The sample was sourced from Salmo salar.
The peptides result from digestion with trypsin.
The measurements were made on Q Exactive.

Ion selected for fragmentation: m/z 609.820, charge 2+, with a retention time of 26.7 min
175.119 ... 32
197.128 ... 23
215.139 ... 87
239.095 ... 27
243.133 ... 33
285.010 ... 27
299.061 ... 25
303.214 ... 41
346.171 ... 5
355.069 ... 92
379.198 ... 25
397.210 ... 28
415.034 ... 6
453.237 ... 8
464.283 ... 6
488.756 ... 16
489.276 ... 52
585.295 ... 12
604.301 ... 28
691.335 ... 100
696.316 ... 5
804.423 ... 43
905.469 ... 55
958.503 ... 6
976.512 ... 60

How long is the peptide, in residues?
A total of 11 residues.

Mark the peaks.
175.119	y1 +R
303.214	y2 +K
489.276	y4 +GE
604.301	y5 +N[Deamidated]
691.335	y6 +S
346.171	y6++
804.423	y7 +L
905.469	y8 +T
453.237	y8++
976.512	y9 +A
488.756	y9++
243.133	b2 +EL
958.503	y9-H2O
397.210	b4-H2O
215.139	a2

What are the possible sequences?
  ELATLSN[Deamidated]GEKR - very high, 99%

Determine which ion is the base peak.
Ion y6 is the peak at m/z 691.335: the last 6 residues (SNGEKR), charge 1+.

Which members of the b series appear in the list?
b2.

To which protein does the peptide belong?
Apolipoprotein B-100 (LOC123723740, A0A1S3M8S7), residues 320 to 330 (shared; other genes: 1).

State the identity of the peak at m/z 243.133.
The signal at m/z 243.133 is annotated b2: the first 2 residues (EL), charge 1+.